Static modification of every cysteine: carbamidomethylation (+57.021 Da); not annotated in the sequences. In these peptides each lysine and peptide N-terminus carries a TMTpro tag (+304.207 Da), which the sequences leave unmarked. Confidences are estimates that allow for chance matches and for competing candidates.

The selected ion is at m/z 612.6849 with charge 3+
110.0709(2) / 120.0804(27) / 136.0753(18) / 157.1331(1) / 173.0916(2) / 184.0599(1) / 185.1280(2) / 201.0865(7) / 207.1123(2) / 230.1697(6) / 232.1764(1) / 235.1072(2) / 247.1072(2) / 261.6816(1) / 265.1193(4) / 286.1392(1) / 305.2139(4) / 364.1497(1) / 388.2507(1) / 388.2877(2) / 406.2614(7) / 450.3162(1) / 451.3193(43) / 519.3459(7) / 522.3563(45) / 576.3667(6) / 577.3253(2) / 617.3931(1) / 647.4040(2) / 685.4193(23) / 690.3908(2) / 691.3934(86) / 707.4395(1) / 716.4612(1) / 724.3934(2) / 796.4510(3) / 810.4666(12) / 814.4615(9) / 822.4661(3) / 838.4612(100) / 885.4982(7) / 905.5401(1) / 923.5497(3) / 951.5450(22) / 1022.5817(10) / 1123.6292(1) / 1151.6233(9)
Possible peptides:
1) TLGDFLAEYAK 0.99
Mass error: +0.1 ppm; Bonds covered: 10 of 10; Protein: Poly [ADP-ribose] polymerase (Parp1, Q921K2); Protein's organism: Mus musculus; Measured neutral mass: 1835.033 Da; Order not shown by the fragments: none
Ions assigned:
451.3193: y(1) +K
522.3563: y(2) +A
261.6816: y(2)++
685.4193: y(3) +Y
814.4615: y(4) +E
885.4982: y(5) +A
406.2614: b(1) +T
519.3459: b(2) +L
576.3667: b(3) +G
691.3934: b(4) +D
838.4612: b(5) +F
951.5450: b(6) +L
1022.5817: b(7) +A
1151.6233: b(8) +E
796.4510: y(4)-H2O
810.4666: a(5)
923.5497: a(6)
1123.6292: a(8)
157.1331: LA-CO internal
173.0916: AE-CO internal
185.1280: LA internal
201.0865: AE internal
207.1123: YA-CO internal
235.1072: YA internal
286.1392: LGD internal
364.1497: AEY internal
120.0804: imm(F)
136.0753: imm(Y)
305.2139: whole tag

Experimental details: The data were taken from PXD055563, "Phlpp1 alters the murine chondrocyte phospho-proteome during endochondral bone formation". In terms of species, the sample is from Mus musculus. The sample: material: chondrocytes; extract: total protein (unenriched); fraction: 12. The protease used was trypsin. Acquisition was done on Orbitrap Fusion Lumos.